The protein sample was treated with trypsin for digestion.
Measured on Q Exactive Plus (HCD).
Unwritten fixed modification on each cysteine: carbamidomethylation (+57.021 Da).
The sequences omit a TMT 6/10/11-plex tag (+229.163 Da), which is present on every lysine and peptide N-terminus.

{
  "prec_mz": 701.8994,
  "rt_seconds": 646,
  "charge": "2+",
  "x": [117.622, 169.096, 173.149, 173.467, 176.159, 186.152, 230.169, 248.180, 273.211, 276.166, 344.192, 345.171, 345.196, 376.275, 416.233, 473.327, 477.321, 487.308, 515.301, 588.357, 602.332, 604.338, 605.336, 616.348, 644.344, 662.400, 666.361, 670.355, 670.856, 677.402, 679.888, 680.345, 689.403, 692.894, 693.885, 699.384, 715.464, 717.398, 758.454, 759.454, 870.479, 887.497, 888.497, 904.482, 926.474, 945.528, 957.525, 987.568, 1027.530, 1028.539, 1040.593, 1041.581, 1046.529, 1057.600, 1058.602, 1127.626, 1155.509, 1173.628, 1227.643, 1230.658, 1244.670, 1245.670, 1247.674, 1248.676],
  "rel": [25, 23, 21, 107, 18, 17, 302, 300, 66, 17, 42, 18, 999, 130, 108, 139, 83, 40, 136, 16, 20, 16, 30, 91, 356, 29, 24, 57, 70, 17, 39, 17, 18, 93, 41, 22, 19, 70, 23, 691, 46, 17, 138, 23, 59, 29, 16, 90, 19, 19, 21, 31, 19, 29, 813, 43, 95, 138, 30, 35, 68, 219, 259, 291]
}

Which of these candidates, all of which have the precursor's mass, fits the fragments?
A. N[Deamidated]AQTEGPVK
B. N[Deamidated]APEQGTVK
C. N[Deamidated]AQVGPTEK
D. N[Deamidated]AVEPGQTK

Result: D, N[Deamidated]AVEPGQTK. Matched b and y fragment ions: 7 for A, 6 for B, 6 for C and 13 for D.

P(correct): 99%
What each peak is: y1 at 376.275, y2 at 477.321, y4 at 662.400, y5 at 759.454, y6 at 888.497, y7 at 987.568, y8 at 1058.602, b1 at 345.196, b2 at 416.233, b3 at 515.301, b4 at 644.344, b7 at 926.474, b8 at 1027.530, y3-NH3 at 588.357, y6-H2O at 870.479, y8-H2O at 1040.593, y8-NH3 at 1041.581, a3 at 487.308, a4 at 616.348, prec-H2O 2+ at 692.894, cleaved tag at 230.169, b8 isotope at 1028.539